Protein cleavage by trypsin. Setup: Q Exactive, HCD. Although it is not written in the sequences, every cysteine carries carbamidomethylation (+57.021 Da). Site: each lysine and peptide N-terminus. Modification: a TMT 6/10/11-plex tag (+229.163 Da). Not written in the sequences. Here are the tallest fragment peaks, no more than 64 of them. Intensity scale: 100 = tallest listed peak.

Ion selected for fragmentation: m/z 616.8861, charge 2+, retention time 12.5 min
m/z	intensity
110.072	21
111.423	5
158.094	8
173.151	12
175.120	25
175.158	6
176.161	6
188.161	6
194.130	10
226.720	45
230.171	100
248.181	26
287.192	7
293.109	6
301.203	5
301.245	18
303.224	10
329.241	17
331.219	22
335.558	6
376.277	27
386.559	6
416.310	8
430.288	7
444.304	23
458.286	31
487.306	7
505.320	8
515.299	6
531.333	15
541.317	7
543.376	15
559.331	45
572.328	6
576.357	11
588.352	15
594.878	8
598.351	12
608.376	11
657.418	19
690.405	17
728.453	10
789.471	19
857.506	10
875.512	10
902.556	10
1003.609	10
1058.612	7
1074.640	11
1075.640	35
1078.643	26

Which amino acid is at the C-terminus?
The residue is lysine (K).

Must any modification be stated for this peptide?
No.

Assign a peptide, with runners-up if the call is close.
TIVNAEK
Match confidence: 90%
Next best: nothing close

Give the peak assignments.
- 376.277: y1
- 505.320: y2
- 576.357: y3
- 690.405: y4
- 789.471: y5
- 902.556: y6
- 331.219: b1
- 444.304: b2
- 543.376: b3
- 657.418: b4
- 728.453: b5
- 857.506: b6
- 487.306: y2-H2O
- 559.331: y3-NH3
- 303.224: a1
- 416.310: a2
- 608.376: parent-NH3(2+)
- 230.171: intact tag

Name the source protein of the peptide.
Small ribosomal subunit protein uS8mz (RPS15AB, O82205), residues 12 to 18.

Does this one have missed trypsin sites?
Zero.

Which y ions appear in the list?
y1, y2, y3, y4, y5 and y6.